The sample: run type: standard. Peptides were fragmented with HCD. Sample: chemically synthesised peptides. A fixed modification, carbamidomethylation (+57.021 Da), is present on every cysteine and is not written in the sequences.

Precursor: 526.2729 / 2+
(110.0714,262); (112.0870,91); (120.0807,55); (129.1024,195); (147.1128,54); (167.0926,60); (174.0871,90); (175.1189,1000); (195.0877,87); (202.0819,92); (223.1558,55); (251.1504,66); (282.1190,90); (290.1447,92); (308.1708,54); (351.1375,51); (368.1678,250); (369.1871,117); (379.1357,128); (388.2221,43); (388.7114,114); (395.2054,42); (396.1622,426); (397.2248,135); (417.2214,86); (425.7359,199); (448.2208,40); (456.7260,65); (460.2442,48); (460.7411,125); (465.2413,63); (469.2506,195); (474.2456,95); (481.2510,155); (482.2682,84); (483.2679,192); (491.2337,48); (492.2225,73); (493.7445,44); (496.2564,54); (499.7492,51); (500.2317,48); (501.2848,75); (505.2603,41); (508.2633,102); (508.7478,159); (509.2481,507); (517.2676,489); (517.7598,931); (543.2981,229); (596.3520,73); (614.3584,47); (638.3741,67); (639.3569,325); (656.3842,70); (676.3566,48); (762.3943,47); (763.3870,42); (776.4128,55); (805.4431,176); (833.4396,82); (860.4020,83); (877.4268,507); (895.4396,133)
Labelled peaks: y1 (175.1189), y2 (290.1447), y4 (543.2981), y5 (656.3842), y6++ (397.2248), y7++ (425.7359), y8++ (469.2506), b2 (202.0819), b4 (396.1622), b5 (509.2481), b7 (762.3943), b8 (877.4268), y5-H2O (638.3741), y5-NH3 (639.3569), y6-NH3 (776.4128), y6-H2O++ (388.2221), y6-NH3++ (388.7114), y7-NH3 (833.4396), y7-NH3++ (417.2214), y8-H2O++ (460.2442), y8-NH3++ (460.7411), b4-NH3 (379.1357), b5-H2O (491.2337), b5-NH3 (492.2225), b8-NH3 (860.4020), a2 (174.0871), a4 (368.1678), a5 (481.2510), prec-H2O++ (517.2676), prec-NH3++ (517.7598), int. GH-CO (167.0926), int. GH (195.0877), int. HL-CO (223.1558), int. HL (251.1504), int. SGH (282.1190), int. GHL (308.1708), int. PRD (369.1871), int. SGHL (395.2054), int. LPRD (482.2682), imm H (110.0714), imm R-NH3 (112.0870)
ID: NSGHLPRDR
Confidence: 0.99
Chemical formula: C42H70N18O14 | Monoisotopic mass: 1050.5319 Da | Share of listed intensity explained: 80% | Precursor neutral mass: 1050.531 Da | Stretches of unproven order: P6-R7